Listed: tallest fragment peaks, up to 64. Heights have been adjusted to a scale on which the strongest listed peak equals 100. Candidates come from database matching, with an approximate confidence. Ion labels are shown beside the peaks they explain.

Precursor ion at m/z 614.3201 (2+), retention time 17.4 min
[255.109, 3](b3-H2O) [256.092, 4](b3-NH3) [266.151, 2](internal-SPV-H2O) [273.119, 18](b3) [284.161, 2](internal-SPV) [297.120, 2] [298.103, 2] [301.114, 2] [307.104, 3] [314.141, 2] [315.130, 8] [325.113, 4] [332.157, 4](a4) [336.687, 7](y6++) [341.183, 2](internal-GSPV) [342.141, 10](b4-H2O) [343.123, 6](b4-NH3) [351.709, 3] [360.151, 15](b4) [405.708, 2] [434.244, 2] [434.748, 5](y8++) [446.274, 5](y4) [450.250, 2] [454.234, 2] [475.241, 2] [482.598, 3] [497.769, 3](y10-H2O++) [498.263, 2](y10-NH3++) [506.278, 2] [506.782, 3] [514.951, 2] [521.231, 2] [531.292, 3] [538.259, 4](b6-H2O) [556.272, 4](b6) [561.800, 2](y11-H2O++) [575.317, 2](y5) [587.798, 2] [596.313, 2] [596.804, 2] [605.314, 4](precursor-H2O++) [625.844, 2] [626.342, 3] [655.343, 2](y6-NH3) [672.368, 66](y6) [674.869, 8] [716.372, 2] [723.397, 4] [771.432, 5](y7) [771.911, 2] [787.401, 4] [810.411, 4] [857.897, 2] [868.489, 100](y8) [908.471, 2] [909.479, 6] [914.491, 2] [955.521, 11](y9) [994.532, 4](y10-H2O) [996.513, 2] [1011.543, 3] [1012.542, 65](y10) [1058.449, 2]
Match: SQGSPVPESLAR
Confidence: 99%
Mods: none; Matched intensity: 78%; Bonds covered: 7 of 11; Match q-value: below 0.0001; Protein's organism: Myxococcus xanthus; Neutral mass: 1226.626 Da
Further peaks fit a co-eluting peptide: KHASLTGDVPPPPAAPPDVKAEQK [z=4] - b8 = 810.411 | b9 = 909.479 | y8 = 914.491 | y9 = 1011.543

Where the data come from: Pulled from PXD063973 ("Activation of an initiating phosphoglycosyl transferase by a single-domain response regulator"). Taxonomy: Myxococcus xanthus DK 1622. The sample: strain: DK1622 background; material: cells. Digestion protease: trypsin. The peptide ions were fragmented by HCD; the mass spectrometer was Orbitrap Exploris 480.